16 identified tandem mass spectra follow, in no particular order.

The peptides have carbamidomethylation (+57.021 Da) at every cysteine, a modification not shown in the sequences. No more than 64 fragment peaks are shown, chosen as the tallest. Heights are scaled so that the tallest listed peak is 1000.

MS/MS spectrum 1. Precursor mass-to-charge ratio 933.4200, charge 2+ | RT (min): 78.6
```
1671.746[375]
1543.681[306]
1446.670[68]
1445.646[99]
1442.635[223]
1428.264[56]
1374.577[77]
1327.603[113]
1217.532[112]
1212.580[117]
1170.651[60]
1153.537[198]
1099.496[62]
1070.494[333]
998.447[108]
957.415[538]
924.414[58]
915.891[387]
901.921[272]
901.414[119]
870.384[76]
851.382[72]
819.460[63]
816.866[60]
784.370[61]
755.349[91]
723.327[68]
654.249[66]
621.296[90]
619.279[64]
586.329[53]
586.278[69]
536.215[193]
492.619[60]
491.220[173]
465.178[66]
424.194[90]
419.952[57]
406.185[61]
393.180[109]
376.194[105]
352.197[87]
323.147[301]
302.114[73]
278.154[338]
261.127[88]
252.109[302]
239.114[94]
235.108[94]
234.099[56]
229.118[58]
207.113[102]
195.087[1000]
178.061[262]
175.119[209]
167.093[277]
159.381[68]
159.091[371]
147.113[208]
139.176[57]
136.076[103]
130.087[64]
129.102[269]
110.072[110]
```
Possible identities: {"GHGATN(+0.98)DLTFTEEVDMK": "probable, 90%"}
Backbone bonds with an ion: 14 of 16
Species: Homo sapiens
Order not shown by the fragments: G1-H2, T11-E12
Peak labels:
195.087: b2
1671.746: y15
278.154: y2
1543.681: y13
252.109: b3
323.147: b4
167.093: a2
129.102: y1-H2O
1442.635: y12
147.113: y1
491.220: y8-NH3 2+
1212.580: y10
1327.603: y11
110.072: imm(H)
393.180: y3
998.447: y8
424.194: b5
621.296: y5
261.127: y2-NH3
1374.577: b13
851.382: y7
654.249: b7
130.087: y1-NH3
1099.496: y9
406.185: b5-H2O
229.118: int. DL
924.414: p-H2O 2+
234.099: b3-H2O

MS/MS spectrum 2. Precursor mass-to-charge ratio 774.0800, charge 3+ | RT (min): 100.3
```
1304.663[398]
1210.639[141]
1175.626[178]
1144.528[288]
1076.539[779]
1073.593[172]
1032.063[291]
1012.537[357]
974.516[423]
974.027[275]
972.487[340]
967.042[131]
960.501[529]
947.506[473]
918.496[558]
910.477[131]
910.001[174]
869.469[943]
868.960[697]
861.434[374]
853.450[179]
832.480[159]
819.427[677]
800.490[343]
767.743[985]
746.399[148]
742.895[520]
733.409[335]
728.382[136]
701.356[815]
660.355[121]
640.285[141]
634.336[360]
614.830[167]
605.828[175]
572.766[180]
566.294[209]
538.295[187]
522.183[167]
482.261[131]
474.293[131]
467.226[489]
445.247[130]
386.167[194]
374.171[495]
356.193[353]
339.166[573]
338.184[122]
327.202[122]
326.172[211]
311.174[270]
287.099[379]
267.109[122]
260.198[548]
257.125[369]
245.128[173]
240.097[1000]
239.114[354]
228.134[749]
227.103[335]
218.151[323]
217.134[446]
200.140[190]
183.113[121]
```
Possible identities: {"QQVQVVGLQEHLVNSADDVIK picked at isotope +1": "probable, 90%"}
Backbone bonds with an ion: 12 of 20
Species: Homo sapiens
Order not shown by the fragments: G7-E10, N14-S15, A16-D17, D18-V19, I20-K21
Peak labels:
240.097: b2-NH3
767.743: p-H2O 3+
869.469: y16 2+ isotope
228.134: int. QV
868.960: y16 2+
819.427: y15 2+
339.166: b3-NH3
918.496: y17 2+
260.198: y2
960.501: y9
467.226: b4-NH3
861.434: y8
257.125: b2
239.114: b2-H2O
356.193: b3
972.487: b18-NH3 2+
1032.063: y19 2+
974.027: y18-NH3 2+
566.294: b5-NH3
200.140: int. QV-CO
605.828: y11 2+
1073.593: y10
614.830: b11-H2O 2+
1210.639: y11
474.293: y4
327.202: int. VQV
267.109: int. EH
338.184: b3-H2O
660.355: y6

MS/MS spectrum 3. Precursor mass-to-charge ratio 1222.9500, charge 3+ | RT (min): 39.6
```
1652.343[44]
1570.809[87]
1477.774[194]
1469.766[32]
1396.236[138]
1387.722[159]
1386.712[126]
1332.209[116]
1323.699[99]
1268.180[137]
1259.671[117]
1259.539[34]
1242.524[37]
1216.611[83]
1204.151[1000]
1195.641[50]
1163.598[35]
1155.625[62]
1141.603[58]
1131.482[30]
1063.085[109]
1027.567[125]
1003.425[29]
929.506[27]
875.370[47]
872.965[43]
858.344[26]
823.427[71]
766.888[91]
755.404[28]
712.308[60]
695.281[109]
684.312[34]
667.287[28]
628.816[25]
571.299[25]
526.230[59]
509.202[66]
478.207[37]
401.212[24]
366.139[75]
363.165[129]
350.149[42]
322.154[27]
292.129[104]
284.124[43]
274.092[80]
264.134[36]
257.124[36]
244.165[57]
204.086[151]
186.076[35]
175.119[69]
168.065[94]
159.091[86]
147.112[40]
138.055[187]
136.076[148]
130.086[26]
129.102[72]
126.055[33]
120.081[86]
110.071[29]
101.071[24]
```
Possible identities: {"QYAYWYQQKPGQAPVLVIYKDSERPSGIPER": "probable, 90%"}
Backbone bonds with an ion: 10 of 30
Species: Homo sapiens
Order not shown by the fragments: Q1-Y2, K9-R24, P25-I28, P29-E30
Peak labels:
136.076: imm(Y)
363.165: b3
695.281: b5-NH3
292.129: b2
159.091: imm(W)
175.119: y1
509.202: b4-NH3
712.308: b5
526.230: b4
1195.641: y22-H2O 2+
875.370: b6
350.149: int. YW
478.207: int. WYQ
264.134: a2
257.124: int. QQ
684.312: a5
1469.766: y26-NH3 2+
1131.482: b8
1003.425: b7
755.404: y7
322.154: int. YW-CO
858.344: b6-NH3
101.071: a1
401.212: y3

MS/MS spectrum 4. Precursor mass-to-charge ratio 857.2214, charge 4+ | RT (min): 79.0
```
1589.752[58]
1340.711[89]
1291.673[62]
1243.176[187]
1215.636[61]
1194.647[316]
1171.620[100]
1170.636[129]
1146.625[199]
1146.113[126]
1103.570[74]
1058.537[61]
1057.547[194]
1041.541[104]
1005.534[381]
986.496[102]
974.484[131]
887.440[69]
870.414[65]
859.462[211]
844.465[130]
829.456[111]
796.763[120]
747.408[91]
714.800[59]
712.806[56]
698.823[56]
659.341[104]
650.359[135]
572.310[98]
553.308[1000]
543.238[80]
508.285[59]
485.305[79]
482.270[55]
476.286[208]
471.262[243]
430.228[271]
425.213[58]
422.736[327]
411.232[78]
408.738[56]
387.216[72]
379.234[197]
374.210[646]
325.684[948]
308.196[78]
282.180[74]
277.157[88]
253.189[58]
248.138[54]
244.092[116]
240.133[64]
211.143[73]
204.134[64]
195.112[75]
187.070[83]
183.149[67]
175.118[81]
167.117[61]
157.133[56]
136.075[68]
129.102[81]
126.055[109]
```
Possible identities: {"KGGAPAAPPPPPPPLAPPLIMENLKN(+0.98)SLSPATQR": "probable, 90%"}
Backbone bonds with an ion: 15 of 33
Species: Homo sapiens
Order not shown by the fragments: K1-P5, P14-A16, P17-K25, S27-L28, P30-Q33
Peak labels:
553.308: b7
325.684: b8 2+
374.210: b9 2+
1005.534: y18 2+
422.736: b10 2+
1194.647: y22 2+
430.228: y8 2+
471.262: b11 2+
859.462: y8
476.286: int. PPPLA
1146.625: y21 2+ isotope
379.234: int. PPLA
1243.176: y23 2+
650.359: b8
974.484: y9
844.465: b10
1146.113: y21 2+
796.763: y22 3+
244.092: int. EN
659.341: y6
572.310: y5
747.408: b9
277.157: b7 2+
175.118: y1
411.232: b5
308.196: int. PPL
195.112: int. PP
282.180: int. PLA
211.143: int. PL
183.149: int. PL-CO
240.133: int. APA
167.117: int. PP-CO
1215.636: b14-NH3
482.270: b6

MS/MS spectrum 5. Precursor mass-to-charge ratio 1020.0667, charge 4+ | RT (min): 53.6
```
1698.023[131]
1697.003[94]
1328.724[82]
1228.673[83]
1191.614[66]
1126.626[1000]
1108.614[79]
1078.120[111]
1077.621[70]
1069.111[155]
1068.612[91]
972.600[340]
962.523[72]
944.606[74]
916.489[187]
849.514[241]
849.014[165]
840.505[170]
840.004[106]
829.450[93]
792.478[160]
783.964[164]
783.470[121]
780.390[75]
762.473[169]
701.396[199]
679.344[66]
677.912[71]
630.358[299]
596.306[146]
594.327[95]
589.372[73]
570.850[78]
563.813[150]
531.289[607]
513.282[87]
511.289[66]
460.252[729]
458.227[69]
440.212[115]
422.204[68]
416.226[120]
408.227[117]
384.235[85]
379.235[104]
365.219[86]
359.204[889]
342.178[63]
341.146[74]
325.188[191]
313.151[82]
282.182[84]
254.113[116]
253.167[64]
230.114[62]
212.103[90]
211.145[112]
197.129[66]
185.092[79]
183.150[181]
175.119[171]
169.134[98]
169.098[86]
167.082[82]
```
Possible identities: {"LRNPPLAPIPALTQTLPSSSVPSSPVQTTPLSQAVATPSR": "probable, 90%"}
Backbone bonds with an ion: 18 of 39
Species: Homo sapiens
Order not shown by the fragments: L1-N3, P4-A7, P8-I9, P10-A11, L12-T13, Q14-T15, P17-V21, P22-Q27, P30-L31, P38-S39
Peak labels:
1126.626: y11
359.204: y3
460.252: y4
531.289: y5
972.600: b9
630.358: y6
849.514: b16 2+ isotope
701.396: y7
325.188: int. PVQ
916.489: y9
183.150: int. PL-CO
175.119: y1
840.505: b16-NH3 2+
762.473: b7
849.014: b16 2+
783.964: b15-NH3 2+
792.478: b15 2+
1069.111: b21-NH3 2+
563.813: y11 2+
596.306: int. PSSPVQ
783.470: b15-H2O 2+
211.145: int. PL
1078.120: b21 2+ isotope
840.004: b16-H2O 2+
379.235: int. PPLA
169.134: int. VP-CO
1697.003: b16
829.450: y8
1068.612: b21-H2O 2+
212.103: int. NP
513.282: y5-H2O
169.098: int. AP
384.235: b3
282.182: int. PLA
1328.724: y13
167.082: int. PS-H2O
185.092: int. PS
1108.614: y11-H2O
570.850: b11 2+
944.606: a9
589.372: int. PPLAPI
962.523: y19 2+
677.912: b13 2+
1077.621: b21 2+
458.227: int. PSSSV
511.289: int. PALTQ
197.129: int. VP
253.167: b2-NH3
342.178: y3-NH3
230.114: int. TQ

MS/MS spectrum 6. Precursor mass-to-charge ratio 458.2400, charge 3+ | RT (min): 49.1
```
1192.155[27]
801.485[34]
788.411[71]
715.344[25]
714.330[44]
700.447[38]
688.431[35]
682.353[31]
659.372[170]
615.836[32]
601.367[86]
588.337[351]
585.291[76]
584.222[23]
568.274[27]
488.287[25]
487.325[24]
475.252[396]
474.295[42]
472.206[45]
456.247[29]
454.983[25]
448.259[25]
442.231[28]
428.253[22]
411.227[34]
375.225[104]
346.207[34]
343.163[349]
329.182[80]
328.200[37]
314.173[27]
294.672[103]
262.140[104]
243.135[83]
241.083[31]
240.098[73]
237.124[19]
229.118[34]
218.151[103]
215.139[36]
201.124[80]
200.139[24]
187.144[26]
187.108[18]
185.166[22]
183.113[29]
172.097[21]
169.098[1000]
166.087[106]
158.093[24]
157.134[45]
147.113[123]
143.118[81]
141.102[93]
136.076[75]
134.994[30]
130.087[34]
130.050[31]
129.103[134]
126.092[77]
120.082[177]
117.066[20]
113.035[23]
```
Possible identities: {"LNDLEEALQ(+0.98)QAK": "confident, 98%"}
Backbone bonds with an ion: 9 of 11
Species: Homo sapiens
Order not shown by the fragments: L1-D3
Peak labels:
475.252: y4
588.337: y5
343.163: b3
659.372: y6
129.103: y1-H2O
147.113: y1
218.151: y2
294.672: y5 2+
201.124: y2-NH3
329.182: y3-NH3
585.291: b5
788.411: y7
472.206: int. NDLE
714.330: b6
328.200: y3-H2O
346.207: y3
130.087: y1-NH3
456.247: b4
442.231: int. ALQ(+0.98)Q
314.173: int. EAL
200.139: a2
428.253: a4

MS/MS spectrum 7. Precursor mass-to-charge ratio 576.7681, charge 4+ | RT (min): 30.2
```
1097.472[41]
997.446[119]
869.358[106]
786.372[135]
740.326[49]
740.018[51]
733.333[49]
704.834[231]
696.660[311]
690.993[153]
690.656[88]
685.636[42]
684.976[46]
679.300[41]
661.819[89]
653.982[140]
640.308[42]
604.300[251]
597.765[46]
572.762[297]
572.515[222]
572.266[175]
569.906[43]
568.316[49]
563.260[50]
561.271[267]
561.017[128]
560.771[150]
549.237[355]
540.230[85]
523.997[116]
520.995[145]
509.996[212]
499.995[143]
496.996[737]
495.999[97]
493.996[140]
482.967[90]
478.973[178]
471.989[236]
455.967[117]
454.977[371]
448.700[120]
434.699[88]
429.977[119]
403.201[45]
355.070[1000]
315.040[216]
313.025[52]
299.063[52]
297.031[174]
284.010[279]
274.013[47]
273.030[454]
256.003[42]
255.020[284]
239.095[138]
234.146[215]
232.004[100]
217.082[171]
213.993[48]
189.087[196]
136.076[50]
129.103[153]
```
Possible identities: {"SEEHHLYSNPIKEEM(+15.99)TESK": "confident, 99%"}
Backbone bonds with an ion: 8 of 18
Species: Homo sapiens
Order not shown by the fragments: S1-E2, E3-L6, S8-N9, E13-E17, S18-K19
Peak labels:
549.237: b9 2+
696.660: y17 3+
572.762: p-NH3 4+ isotope
561.271: p-CH4SO 4+ 2nd isotope
604.300: y10 2+
704.834: y12 2+
572.515: p-NH3 4+
234.146: y2
189.087: a2
572.266: p-H2O 4+
217.082: b2
129.103: y1-H2O
560.771: p-CH4SO 4+
786.372: y13 2+
561.017: p-CH4SO 4+ isotope
448.700: b7 2+
997.446: y8
869.358: y7
540.230: b9-H2O 2+
136.076: imm(Y)
733.333: b6
597.765: b10 2+
403.201: y10 3+
1097.472: b9

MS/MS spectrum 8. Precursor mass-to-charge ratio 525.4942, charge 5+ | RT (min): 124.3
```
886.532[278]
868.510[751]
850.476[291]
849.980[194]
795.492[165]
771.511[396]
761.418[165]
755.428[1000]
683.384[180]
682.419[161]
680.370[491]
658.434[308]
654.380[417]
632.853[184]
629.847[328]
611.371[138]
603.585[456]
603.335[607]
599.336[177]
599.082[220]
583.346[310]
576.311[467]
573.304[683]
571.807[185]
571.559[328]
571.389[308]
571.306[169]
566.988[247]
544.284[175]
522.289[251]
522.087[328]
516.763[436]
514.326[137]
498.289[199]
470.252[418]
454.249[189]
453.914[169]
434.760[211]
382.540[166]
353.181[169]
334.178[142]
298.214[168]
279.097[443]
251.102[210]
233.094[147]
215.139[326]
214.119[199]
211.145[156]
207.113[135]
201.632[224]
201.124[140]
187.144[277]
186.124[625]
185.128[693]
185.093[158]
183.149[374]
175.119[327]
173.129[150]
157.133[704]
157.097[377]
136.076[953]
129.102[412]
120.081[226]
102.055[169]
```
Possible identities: {"NVKGPVREGDVLTLLESEREARR": "probable, 90%"}
Backbone bonds with an ion: 10 of 22
Species: Homo sapiens
Order not shown by the fragments: N1-V2, G4-V11, E16-S17, E18-E20, A21-R22
Peak labels:
573.304: y9 2+
186.124: a2
603.335: b17 3+
680.370: y11 2+
576.311: b11 2+
516.763: y8 2+
522.087: p-NH3 5+
629.847: y10 2+
175.119: y1
522.289: p-NH3 5+ isotope
201.632: y3 2+
214.119: b2
454.249: y11 3+ isotope
632.853: b12 2+
683.384: b13 2+
453.914: y11 3+
102.055: imm(E)
382.540: y9 3+
761.418: y20 3+

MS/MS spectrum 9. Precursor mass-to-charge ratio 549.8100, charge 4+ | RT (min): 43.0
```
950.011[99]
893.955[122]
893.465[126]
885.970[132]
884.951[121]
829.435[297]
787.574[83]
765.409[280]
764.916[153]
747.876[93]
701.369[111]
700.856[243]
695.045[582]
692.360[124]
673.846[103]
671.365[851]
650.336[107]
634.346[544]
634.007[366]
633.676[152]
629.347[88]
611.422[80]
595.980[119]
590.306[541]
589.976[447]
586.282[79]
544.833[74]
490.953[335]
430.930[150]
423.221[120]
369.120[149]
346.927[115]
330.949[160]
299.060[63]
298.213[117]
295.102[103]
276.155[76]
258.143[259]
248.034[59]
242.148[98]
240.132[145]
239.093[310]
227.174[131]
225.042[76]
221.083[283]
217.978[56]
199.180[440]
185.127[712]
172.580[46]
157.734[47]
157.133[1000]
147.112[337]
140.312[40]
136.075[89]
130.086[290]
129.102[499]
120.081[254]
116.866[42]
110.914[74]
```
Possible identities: {"LALIQEKTKNRYFPAFEK": "confident, 99%"}
Backbone bonds with an ion: 11 of 17
Species: Homo sapiens
Order not shown by the fragments: K9-A15
Peak labels:
157.133: a2
671.365: y16 3+
185.127: b2
695.045: y17 3+
129.102: y1-H2O
199.180: int. LI-CO
147.112: y1
829.435: y13 2+
130.086: y1-NH3
258.143: y2-H2O
120.081: imm(F)
700.856: y11 2+
764.916: y12 2+
633.676: y15 3+
227.174: int. LI
893.465: y14 2+
692.360: y11-NH3 2+
884.951: y14-NH3 2+
423.221: y3
595.980: y14 3+
298.213: b3
650.336: y10 2+
950.011: y15 2+
242.148: int. IQ
136.075: imm(Y)
276.155: y2

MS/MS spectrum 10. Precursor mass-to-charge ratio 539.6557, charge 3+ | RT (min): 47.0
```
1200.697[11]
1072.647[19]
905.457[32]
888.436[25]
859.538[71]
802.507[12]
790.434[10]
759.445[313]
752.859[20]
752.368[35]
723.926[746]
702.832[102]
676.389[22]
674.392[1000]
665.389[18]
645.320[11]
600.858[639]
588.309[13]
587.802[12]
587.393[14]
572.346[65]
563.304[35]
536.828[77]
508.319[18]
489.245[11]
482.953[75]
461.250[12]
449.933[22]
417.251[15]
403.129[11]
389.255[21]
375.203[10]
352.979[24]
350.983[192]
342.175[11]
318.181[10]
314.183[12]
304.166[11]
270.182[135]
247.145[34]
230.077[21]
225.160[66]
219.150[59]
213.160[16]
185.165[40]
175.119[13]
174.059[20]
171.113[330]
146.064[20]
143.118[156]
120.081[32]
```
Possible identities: {"VAVFGAGGVGKSSLVLR": "confident, 99%"}
Backbone bonds with an ion: 10 of 16
Species: Homo sapiens
Order not shown by the fragments: G8-V9, G10-S12, S13-L16
Peak labels:
674.392: y14 2+
723.926: y15 2+
600.858: y13 2+
171.113: b2
759.445: y16 2+
143.118: a2
270.182: b3
536.828: y11 2+
482.953: y15 3+
859.538: y8
572.346: y12 2+
219.150: int. VF-CO
185.165: int. LV-CO
247.145: int. VF
120.081: imm(F)
449.933: y14 3+
389.255: a4
1072.647: y11
508.319: y10 2+
213.160: int. LV
417.251: b4
587.393: y5
175.119: y1
304.166: int. VFG
375.203: int. AVFG
318.181: int. AVF

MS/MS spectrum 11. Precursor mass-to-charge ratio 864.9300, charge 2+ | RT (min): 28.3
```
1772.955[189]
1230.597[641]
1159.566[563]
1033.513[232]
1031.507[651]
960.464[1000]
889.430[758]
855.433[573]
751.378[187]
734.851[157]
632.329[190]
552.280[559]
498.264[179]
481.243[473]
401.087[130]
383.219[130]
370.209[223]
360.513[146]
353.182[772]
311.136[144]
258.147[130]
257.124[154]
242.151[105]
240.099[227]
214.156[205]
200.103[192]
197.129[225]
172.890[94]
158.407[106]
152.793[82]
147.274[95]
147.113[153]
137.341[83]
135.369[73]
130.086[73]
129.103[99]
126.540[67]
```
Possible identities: {"QLQQAQAAGAEQEVEK picked at isotope +1": "probable, 90%"}
Backbone bonds with an ion: 9 of 15
Species: Homo sapiens
Order not shown by the fragments: Q1-L2, G9-E11, Q12-E15
Peak labels:
960.464: y9
353.182: b3-NH3
889.430: y8
1031.507: y10
1230.597: y12
855.433: p-H2O 2+
1159.566: y11
552.280: b5-NH3
481.243: b4-NH3
370.209: b3
214.156: a2
200.103: int. QA
632.329: y5
751.378: b7-NH3
498.264: b4
734.851: y14-H2O 2+
257.124: int. QQ
147.113: y1
258.147: y2-H2O
242.151: b2
129.103: y1-H2O
130.086: y1-NH3

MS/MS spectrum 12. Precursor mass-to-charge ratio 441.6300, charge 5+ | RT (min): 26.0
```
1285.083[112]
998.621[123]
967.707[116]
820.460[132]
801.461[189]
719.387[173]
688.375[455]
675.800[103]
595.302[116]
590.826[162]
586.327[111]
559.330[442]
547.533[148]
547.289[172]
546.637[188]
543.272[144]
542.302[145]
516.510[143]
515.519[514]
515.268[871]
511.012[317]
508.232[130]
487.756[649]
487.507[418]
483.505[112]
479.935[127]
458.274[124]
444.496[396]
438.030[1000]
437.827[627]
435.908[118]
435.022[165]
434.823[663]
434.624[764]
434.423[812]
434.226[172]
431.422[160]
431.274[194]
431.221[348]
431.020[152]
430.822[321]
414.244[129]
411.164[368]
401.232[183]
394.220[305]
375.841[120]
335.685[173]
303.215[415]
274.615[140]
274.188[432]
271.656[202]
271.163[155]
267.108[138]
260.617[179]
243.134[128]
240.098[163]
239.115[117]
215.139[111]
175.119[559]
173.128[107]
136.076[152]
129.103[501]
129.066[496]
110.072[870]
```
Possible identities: {"QQGDHSLKEHELLEQQKR picked at isotope +1": "probable, 90%"}
Backbone bonds with an ion: 9 of 17
Species: Homo sapiens
Order not shown by the fragments: Q1-H5, S6-L7, K8-E9, H10-L12
Peak labels:
438.030: p-NH3 5+
110.072: imm(H)
437.827: p-H2O 5+
175.119: y1
688.375: y5
559.330: y4
303.215: y2
411.164: b4-H2O
394.220: y9 3+
271.656: y4-NH3 2+
431.274: y3
801.461: y6
546.637: y13 3+
401.232: y6 2+
335.685: y5-H2O 2+
240.098: b2-NH3
590.826: y9 2+
542.302: y4-NH3
274.615: b5-H2O 2+
414.244: y3-NH3
479.935: y11 3+
239.115: b2-H2O

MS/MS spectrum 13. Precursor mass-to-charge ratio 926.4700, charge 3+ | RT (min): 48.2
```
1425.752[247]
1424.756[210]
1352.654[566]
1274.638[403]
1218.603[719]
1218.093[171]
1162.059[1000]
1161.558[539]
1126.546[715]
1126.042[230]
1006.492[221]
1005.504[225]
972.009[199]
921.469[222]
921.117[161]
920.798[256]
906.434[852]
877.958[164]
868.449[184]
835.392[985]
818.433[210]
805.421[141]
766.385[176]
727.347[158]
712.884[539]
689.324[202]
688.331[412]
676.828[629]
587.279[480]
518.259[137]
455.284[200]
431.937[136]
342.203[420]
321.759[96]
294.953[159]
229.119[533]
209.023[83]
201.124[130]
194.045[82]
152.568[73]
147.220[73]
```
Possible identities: {"VEIIANDQGNRITPSYVAFTPEGER picked at isotope +1": "probable, 90%"}
Backbone bonds with an ion: 11 of 24
Species: Homo sapiens
Order not shown by the fragments: V1-E2, N6-I12, P14-Y16, P21-R25
Peak labels:
1162.059: y21 2+ isotope
835.392: y7
906.434: y8
1218.603: y22 2+ isotope
1126.546: y20 2+ isotope
676.828: y12 2+
1352.654: y12
712.884: b13 2+
1161.558: y21 2+
229.119: b2
587.279: y5
342.203: b3
688.331: y6
1274.638: y23 2+
1425.752: b13 isotope
1126.042: y20 2+
1005.504: y9
1424.756: b13
455.284: b4
1218.093: y22 2+
727.347: y13 2+
518.259: int. PSYVA
201.124: a2

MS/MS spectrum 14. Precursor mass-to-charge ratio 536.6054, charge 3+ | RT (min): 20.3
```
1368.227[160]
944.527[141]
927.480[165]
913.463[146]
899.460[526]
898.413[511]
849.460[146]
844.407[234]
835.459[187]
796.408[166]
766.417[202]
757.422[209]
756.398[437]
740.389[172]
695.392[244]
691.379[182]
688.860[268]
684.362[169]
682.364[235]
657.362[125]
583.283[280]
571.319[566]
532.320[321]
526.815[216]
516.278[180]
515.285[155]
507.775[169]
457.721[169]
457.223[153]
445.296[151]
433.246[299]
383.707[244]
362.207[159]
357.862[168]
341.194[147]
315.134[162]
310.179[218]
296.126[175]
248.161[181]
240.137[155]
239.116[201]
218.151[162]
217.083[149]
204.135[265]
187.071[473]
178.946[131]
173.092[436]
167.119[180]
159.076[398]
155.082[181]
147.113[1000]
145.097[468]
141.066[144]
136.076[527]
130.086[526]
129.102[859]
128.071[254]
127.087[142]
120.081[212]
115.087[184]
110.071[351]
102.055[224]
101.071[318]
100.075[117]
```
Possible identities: {"HRLNSTGM(+15.99)YVANTK": "probable, 90%"}
Backbone bonds with an ion: 8 of 13
Species: Homo sapiens
Order not shown by the fragments: H1-L3, N4-G7
Peak labels:
147.113: y1
129.102: y1-H2O
136.076: imm(Y)
130.086: y1-NH3
173.092: y3-NH3 2+
110.071: imm(H)
532.320: y5
433.246: y4
204.135: b3 2+
383.707: b7 2+
695.392: y6
766.417: b7
691.379: b6-H2O
248.161: y2
457.721: b8 2+ isotope
362.207: y3
515.285: y5-NH3
457.223: b8 2+

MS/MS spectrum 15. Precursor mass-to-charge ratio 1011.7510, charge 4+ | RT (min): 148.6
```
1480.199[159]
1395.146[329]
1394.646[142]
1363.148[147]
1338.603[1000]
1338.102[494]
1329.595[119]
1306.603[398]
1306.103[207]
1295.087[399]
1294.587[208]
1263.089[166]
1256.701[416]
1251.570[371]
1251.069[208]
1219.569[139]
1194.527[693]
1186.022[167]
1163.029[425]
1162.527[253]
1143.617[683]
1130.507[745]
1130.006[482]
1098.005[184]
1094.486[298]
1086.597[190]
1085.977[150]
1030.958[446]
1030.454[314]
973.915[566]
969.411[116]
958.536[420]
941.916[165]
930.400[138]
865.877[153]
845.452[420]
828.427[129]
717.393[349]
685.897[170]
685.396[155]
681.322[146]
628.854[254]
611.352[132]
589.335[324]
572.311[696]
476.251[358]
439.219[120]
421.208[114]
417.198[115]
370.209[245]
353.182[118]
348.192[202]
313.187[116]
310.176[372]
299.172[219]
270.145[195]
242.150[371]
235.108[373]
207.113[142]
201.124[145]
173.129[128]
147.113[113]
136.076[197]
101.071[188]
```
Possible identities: {"YALQLQQIQGLISSIEAQLSELRSEM(+15.99)ECQNQEYK": "confident, 99%"}
Backbone bonds with an ion: 25 of 33
Species: Homo sapiens
Order not shown by the fragments: Y1-A2, L22-E27, C28-Q29, N30-Q31
Peak labels:
1338.603: y22 2+ isotope
1130.507: y18 2+ isotope
572.311: b5-NH3
1194.527: y19 2+
1143.617: b10
973.915: y15 2+
1338.102: y22 2+
1130.006: y18 2+
1030.958: y16 2+ isotope
1163.029: y19-CH4SO 2+ isotope
845.452: b7
958.536: b8
1256.701: b11
1295.087: y21 2+ isotope
1306.603: y22-CH4SO 2+ isotope
235.108: b2
310.176: y2
242.150: int. LQ
1251.570: y20 2+ isotope
476.251: b4
717.393: b6
1395.146: y23 2+ isotope
589.335: b5
1030.454: y16 2+
1094.486: y17 2+
1162.527: y19-CH4SO 2+
370.209: int. QLQ
299.172: int. IQG
1251.069: y20 2+
1294.587: y21 2+
1306.103: y22-CH4SO 2+
348.192: b3
136.076: imm(Y)
1086.597: b9
101.071: imm(Q)
1098.005: y18-CH4SO 2+
1186.022: y19-NH3 2+
941.916: y15-CH4SO 2+
865.877: y13 2+
1085.977: y17-NH3 2+
681.322: y5
201.124: int. IS
1394.646: y23 2+
207.113: a2
930.400: y14 2+
828.427: b7-NH3
173.129: int. IS-CO
439.219: y3
1329.595: y22-NH3 2+
313.187: int. ALQ
969.411: y7
417.198: int. SSIE
421.208: y3-H2O
147.113: y1

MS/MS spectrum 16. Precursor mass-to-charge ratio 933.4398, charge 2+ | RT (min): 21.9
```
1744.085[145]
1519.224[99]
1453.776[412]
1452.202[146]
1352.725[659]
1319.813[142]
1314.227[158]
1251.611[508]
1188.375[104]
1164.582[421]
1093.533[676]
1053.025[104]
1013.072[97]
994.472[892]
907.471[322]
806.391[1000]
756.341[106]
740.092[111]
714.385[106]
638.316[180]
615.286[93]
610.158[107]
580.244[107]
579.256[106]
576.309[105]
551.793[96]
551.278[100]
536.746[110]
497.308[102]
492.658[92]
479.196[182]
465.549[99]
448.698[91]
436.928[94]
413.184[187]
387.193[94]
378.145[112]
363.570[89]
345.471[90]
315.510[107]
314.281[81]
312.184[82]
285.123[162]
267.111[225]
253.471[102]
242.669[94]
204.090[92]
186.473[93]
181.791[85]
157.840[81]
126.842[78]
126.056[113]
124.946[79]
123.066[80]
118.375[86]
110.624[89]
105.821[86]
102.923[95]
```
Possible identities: {"(+42.01)-QNQTTSAVSTPASSETSK": "probable, 90%"}
Backbone bonds with an ion: 7 of 17
Species: Homo sapiens
Order not shown by the fragments: Q1-N2, S9-T10, P11-K18
Peak labels:
806.391: y8
994.472: y10
1093.533: y11
1251.611: y13
1164.582: y12
267.111: b2-H2O
413.184: b3
285.123: b2

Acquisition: Material from Homo sapiens was analysed. Cleaved with trypsin. Peptides were fragmented with HCD.